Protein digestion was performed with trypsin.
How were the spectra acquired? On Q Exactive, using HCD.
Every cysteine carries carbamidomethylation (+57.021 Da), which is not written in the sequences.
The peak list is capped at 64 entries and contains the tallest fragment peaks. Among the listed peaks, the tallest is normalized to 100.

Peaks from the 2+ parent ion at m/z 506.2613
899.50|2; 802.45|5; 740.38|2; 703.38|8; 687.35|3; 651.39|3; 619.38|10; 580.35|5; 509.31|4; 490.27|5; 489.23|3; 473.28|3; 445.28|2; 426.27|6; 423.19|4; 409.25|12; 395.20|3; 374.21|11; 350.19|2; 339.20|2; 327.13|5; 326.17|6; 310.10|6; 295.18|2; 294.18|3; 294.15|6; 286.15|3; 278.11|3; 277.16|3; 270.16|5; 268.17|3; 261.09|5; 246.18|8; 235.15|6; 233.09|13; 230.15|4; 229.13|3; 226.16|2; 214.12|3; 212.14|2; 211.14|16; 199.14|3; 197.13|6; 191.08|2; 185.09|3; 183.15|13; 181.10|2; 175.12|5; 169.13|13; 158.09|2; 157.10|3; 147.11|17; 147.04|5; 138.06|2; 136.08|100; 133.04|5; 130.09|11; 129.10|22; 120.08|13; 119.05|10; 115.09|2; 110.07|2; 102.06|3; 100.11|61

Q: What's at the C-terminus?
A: It is lysine (K).

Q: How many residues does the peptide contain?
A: 8 residues long.

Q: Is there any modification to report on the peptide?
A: No, none to report.

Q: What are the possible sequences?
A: YNDPIYVK (prob. 0.98)

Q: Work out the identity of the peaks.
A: 136.08 is Imm-Y, 129.10 is y1-H2O, 147.11 is y1, 409.25 is y3, 374.21 is internal PIY, 130.09 is y1-NH3, 619.38 is y5, 246.18 is y2, 326.17 is internal DPI, 261.09 is b2-NH3, 327.13 is internal NDP, 489.23 is internal DPIY, 473.28 is internal PIYV, 278.11 is b2

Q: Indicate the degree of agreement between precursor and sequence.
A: From the calculated m/z, 506.2609, an error of +0.7 ppm follows.

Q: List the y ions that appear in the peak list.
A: y1, y2, y3 and y5.

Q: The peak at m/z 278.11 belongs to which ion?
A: Assignment for m/z 278.11: b2, i.e. the first 2 residues (YN), charge 1+.